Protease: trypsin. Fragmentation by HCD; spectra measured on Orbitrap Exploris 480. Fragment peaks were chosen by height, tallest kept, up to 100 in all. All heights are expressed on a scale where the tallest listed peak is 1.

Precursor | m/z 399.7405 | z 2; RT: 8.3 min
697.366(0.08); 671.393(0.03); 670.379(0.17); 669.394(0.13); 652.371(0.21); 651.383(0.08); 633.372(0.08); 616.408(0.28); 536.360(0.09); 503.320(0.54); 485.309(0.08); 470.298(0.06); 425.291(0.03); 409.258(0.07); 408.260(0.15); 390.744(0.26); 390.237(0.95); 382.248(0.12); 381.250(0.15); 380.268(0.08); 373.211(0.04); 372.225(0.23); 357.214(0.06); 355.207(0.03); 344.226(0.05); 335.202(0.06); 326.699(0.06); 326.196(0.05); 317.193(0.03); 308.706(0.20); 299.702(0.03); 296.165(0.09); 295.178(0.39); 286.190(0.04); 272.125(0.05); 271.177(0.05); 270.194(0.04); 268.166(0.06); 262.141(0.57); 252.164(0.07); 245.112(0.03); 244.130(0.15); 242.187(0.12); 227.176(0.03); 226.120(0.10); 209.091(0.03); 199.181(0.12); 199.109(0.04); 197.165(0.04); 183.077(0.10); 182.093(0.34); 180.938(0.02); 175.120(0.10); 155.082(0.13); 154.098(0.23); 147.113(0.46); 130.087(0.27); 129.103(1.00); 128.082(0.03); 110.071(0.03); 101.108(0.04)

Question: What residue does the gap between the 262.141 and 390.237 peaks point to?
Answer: Subtraction gives 128.096, which matches the residue mass of lysine (K) (128.095).

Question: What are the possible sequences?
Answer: (pyro)-QALIKDK
Probability correct: 0.99

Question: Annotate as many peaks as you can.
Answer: 101.108 imm K, 129.103 y1-H2O, 130.087 y1-NH3, 147.113 y1, 155.082 a2, 183.077 b2, 199.181 internal LI-CO, 227.176 internal LI, 242.187 internal IK, 244.130 y2-H2O, 245.112 y2-NH3, 252.164 y4²⁺, 262.141 y2, 268.166 a3, 296.165 b3, 299.702 y5-H2O²⁺, 308.706 y5²⁺, 344.226 y6²⁺, 357.214 internal IKD, 372.225 y3-H2O, 373.211 y3-NH3, 390.237 y3, 470.298 internal LIKD, 485.309 y4-H2O, 503.320 y4, 616.408 y5, 652.371 b6